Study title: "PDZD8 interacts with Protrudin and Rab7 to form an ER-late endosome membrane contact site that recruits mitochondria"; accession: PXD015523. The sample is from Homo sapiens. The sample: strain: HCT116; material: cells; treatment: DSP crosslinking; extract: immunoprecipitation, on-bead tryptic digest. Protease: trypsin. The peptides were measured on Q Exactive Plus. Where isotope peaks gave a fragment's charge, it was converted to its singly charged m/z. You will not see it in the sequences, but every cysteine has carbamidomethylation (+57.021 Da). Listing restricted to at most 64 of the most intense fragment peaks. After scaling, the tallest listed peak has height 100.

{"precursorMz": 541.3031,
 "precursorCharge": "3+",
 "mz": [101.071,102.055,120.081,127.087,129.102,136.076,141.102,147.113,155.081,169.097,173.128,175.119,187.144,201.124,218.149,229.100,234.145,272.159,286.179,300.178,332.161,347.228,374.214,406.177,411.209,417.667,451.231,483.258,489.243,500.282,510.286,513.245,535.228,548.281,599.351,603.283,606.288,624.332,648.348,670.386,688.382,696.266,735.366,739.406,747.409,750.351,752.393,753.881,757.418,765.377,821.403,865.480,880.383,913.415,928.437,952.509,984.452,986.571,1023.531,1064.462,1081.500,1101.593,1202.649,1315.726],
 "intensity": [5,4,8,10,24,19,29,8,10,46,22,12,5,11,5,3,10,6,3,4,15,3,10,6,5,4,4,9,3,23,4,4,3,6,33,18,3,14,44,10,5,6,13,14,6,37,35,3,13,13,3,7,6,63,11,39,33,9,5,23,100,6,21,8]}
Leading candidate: KSAVNVASIQNYLSK (prob. 0.99)
Chemical formula: C71H120N20O23
Backbone bonds with an ion: 11 of 14
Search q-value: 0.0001
Protein: NBAS subunit of NRZ tethering complex (NBAS, A2RRP1)
Residues: 563-577
Precursor neutral mass: 1620.887 Da
Peak labels: [(101.071, "Q immonium"), (129.102, "y1-H2O+"), (136.076, "Y immonium"), (147.113, "y1+"), (234.145, "y2+"), (272.159, "internal ASI"), (300.178, "b6++"), (347.228, "y3+"), (483.258, "b5-NH3+"), (500.282, "b5+"), (510.286, "y4+"), (599.351, "b6+"), (624.332, "y5+"), (670.386, "b7+"), (735.366, "y6-NH3+"), (739.406, "b8-H2O+"), (747.409, "y14++"), (752.393, "y6+"), (757.418, "b8+"), (865.480, "y7+"), (952.509, "y8+")]